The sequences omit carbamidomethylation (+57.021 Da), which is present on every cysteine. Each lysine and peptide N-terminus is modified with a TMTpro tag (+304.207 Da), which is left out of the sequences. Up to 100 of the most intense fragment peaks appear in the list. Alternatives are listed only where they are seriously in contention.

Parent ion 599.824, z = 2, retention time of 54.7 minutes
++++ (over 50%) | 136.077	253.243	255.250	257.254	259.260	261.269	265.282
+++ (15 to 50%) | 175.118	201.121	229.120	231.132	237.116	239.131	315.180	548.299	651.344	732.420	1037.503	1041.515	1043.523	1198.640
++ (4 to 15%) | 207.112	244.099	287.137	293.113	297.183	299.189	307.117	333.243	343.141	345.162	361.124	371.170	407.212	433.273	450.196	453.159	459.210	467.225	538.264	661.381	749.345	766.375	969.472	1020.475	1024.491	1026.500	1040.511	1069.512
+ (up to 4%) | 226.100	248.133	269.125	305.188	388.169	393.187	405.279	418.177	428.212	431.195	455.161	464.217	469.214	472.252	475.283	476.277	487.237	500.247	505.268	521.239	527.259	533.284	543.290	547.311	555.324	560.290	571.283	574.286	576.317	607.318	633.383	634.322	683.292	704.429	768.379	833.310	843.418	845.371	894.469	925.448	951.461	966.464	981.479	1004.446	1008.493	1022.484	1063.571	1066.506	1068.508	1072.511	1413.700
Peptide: QDLAYER, probability 0.95
Modified residues: only the fixed ones; From protein: Eukaryotic translation initiation factor 3 subunit L (EIF3L, G3I505); Protein's organism: Cricetulus griseus; Neutral mass: 1197.633 Da
Assigned peaks: 136.077 = imm. Y, 175.118 = y1, 287.137 = y2-NH3, 405.279 = a1, 433.273 = b1, 450.196 = y3-NH3, 467.225 = y3, 521.239 = y4-NH3, 538.264 = y4, 548.299 = b2, 633.383 = a3, 634.322 = y5-NH3, 651.344 = y5, 661.381 = b3, 704.429 = a4, 732.420 = b4, 749.345 = y6-NH3, 766.375 = y6, 1198.640 = precursor

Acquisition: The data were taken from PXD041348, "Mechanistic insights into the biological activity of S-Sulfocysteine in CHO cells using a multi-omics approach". The sample material stems from Cricetulus griseus. The sample: run type: fraction series; strain: CHO-K1 GS; material: cells; extract: tryptic peptides, high pH reversed-phase fraction; fraction: fraction 1. The protein sample was treated with trypsin for digestion. Source instrument: timsTOF Pro.